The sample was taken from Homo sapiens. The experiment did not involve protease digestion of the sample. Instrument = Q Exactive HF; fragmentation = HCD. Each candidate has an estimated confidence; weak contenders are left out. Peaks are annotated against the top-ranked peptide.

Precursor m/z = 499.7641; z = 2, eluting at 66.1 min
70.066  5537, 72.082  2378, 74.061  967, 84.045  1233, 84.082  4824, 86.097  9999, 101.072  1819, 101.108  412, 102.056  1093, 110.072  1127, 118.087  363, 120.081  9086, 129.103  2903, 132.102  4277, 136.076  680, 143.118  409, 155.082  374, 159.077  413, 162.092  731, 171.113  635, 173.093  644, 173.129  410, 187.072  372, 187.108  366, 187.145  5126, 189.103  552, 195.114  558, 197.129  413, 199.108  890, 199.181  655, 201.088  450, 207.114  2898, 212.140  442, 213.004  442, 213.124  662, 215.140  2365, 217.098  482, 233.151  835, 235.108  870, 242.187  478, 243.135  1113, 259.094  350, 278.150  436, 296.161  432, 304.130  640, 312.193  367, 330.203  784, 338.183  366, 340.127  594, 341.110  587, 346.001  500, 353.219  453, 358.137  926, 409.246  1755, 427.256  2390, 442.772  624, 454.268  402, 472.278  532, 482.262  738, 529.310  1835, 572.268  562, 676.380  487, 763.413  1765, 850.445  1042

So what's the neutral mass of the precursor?
Computed: 997.514 Da. Method: (m/z − 1.00728) × 2.

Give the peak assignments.
  132.10 y1
  233.15 y2
  330.20 y3
  427.26 y4
  215.14 b2
  572.27 b5
  312.19 y3-H2O
  409.25 y4-H2O
  197.13 b2-H2O
  74.06 a1
  187.15 a2
  278.15 internal PPT-H2O
  296.16 internal PPT
  358.14 internal QND
  70.07 P immonium
  84.05 Q-NH3 immonium
  86.10 L/I immonium
  101.07 Q immonium

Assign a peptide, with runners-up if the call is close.
TLQNDPPTL (prob. 0.99)

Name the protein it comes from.
STE20/SPS1-related proline-alanine-rich protein kinase (STK39, Q9UEW8), residues 285 to 293.

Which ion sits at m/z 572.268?
m/z 572.268 is identified as b5, representing the first 5 residues (TLQND), charge 1+.

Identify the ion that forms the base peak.
The peak at m/z 86.097 is L/I immonium: the immonium ion of leucine or isoleucine.